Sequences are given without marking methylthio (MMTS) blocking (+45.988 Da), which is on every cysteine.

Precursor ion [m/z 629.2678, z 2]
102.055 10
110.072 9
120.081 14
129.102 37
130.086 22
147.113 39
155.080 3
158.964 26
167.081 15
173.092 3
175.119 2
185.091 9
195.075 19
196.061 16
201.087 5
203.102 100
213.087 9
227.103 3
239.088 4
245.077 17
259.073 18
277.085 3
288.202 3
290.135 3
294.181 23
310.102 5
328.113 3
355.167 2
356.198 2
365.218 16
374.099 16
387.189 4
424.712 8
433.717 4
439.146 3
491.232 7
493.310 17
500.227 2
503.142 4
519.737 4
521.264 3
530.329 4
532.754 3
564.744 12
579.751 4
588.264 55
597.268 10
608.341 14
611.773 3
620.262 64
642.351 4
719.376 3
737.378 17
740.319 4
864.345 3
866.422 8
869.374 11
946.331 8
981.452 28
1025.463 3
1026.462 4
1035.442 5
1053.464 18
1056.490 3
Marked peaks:
  102.055 a1
  120.081 immonium F
  129.102 y1-H2O
  130.086 y1-NH3
  147.113 y1
  213.087 b2-CH4SO
  245.077 internal-DE
  259.073 b2-H2O
  277.085 b2
  294.181 y2
  328.113 b3-CH4SO
  365.218 y3
  374.099 b3-H2O
  424.712 y7-H2O 2+
  433.717 y7 2+
  491.232 y8 2+
  493.310 y4
  503.142 b4-H2O
  564.744 y9 2+
  597.268 precursor-CH4SO 2+
  608.341 y5
  620.262 precursor-H2O 2+
  719.376 y6-H2O
  737.378 y6
  866.422 y7
  946.331 b8-H2O
  981.452 y8
Best match: EM[+15.9949]DEEDKAFK (0.99)
Modifications: oxidation on M2 | Elemental formula: C52H80N12O22S | Precursor mass error: -1.6 ppm | Explained intensity: 54% | Cleavages seen: 9 of 9 | Source protein: Translation machinery-associated protein 7 (TMA7, Q9Y2S6) | Species: Homo sapiens
Apparently also in the isolation window: AEGPGRGDEPSPS, charge 2, m/z 628.28; its peaks: b2 201.087, y2 203.102, y3 290.135, y4 387.189, b9 869.374, b11 1053.464

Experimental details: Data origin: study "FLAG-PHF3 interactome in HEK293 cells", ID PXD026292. Source organism: Homo sapiens. Digestion: trypsin. Run on Q Exactive, fragmented with HCD.